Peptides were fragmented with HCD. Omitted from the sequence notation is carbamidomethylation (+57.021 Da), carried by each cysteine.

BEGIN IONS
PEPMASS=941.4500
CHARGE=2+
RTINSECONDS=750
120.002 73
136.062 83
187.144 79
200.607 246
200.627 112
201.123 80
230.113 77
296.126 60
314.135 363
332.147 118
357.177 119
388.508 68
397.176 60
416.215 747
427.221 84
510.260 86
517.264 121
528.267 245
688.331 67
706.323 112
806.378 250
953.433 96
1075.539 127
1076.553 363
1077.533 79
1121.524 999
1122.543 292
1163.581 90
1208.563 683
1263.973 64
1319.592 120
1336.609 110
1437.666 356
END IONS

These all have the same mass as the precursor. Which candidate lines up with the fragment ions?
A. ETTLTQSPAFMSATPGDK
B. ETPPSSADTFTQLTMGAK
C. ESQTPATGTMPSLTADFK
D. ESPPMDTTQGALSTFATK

Option A.

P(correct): 99%
Fragment annotation: 230.113: internal TQ, 314.135: b3-H2O, 332.147: b3, 357.177: internal SATP, 416.215: y4, 427.221: b4-H2O, 517.264: y5, 528.267: b5-H2O, 806.378: y8, 953.433: y9, 1121.524: y11, 1208.563: y12, 1319.592: y13-NH3, 1336.609: y13, 1437.666: y14